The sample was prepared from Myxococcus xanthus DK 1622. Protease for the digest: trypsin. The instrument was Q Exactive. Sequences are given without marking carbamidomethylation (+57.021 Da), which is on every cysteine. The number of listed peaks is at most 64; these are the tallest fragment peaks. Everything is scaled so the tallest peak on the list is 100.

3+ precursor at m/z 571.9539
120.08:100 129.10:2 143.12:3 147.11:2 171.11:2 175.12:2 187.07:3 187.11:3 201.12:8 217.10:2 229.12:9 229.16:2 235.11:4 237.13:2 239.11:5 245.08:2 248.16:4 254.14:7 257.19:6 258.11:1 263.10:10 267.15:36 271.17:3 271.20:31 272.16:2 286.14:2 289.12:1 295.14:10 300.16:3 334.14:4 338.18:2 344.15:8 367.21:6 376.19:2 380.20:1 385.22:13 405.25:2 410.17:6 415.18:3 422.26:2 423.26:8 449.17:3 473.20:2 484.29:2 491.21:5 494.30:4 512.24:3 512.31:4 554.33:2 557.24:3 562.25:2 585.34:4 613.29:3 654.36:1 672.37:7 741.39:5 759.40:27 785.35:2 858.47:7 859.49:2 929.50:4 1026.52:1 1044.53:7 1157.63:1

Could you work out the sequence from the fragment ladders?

The 3+ precursor ion, m/z 571.9539, has neutral mass 1712.840 Da.

We read the y series from the C-terminus, starting from water plus a proton (19.018):
y1 147.11: +128.09 = K
y2 248.16: +101.05 = T
y3 385.22: +137.06 = H
y4 484.29: +99.07 = V
y5 585.34: +101.05 = T
y6 672.37: +87.03 = S
y7 759.40: +87.03 = S
y8 858.47: +99.07 = V
y9 929.50: +71.03 = A
y10 1044.53: +115.03 = D
y11 1157.63: +113.10 = L/I
Mass difference, last y ion to MH+: 556.22 = an unresolved gap

b series, read from the N-terminus, starting from a proton (1.007):
b2 295.14: +294.13 = a gap consistent with F + F
b4 557.24: +262.10 = a gap (could be D + F, or M + M, in either order)
b6 785.35: +228.11 = a gap (could be D + L/I, or E + V, or M + P, in either order)

Putting the steps together: [gap 294.13][gap 262.10]LDAVSSTVHTK. This is not a full sequence. L stands for leucine or isoleucine, which have the same mass.

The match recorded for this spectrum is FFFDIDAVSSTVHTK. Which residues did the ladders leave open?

294.13 Da is FF, whose residues add up to 294.137.
262.10 Da is FD, whose residues add up to 262.095.
The peptide's calculated mass is 1712.841 Da.

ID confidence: confident
Assignments: 120.08 F immonium, 267.15 a2, 759.40 y7, 385.22 y3, 295.14 b2, 263.10 int(FD), 229.12 int(DI), 344.15 int(DID), 201.12 int(TV), 672.37 y6, 1044.53 y10, 858.47 y8, 410.17 int(FFD), 367.21 y3-H2O, 239.11 int(HT), 741.39 y7-H2O, 491.21 int(FDID), 248.16 y2, 929.50 y9, 585.34 y5, 235.11 int(FD-CO), 300.16 int(IDA), 415.18 int(DIDA), 557.24 b4, 187.07 int(DA), 143.12 int(AV-CO), 187.11 int(VS), 147.11 y1, 129.10 y1-H2O, 286.14 int(DAV), 376.19 int(FDI), 785.35 b6, 484.29 y4, 237.13 int(VH), 338.18 int(TVH), 171.11 int(AV), 654.36 y6-H2O, 380.20 y7++, 1157.63 y11, 1026.52 y10-H2O